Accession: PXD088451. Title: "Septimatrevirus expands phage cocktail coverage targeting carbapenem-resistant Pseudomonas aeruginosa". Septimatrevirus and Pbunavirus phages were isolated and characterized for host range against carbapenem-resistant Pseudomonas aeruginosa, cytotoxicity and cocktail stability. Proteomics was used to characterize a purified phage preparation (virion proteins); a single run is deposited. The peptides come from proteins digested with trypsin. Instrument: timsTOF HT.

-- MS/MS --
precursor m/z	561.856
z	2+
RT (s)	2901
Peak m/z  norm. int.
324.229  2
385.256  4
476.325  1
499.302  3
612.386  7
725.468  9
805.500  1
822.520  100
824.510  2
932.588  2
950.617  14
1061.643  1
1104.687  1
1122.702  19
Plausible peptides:
1. ATKPLLNPLR (firm, 99%)
Formula: C51H91N15O13
Theoretical neutral mass: 1121.6921 Da
Explained intensity: 95%
Cleavages seen: 6 of 9
Residues whose order the peaks leave open: A1-T2, P8-R10
Interpreted peaks:
324.229  int. PLL
385.256  y3
499.302  y4
612.386  y5
725.468  y6
805.500  y7-NH3
822.520  y7
950.617  y8
1122.702  precursor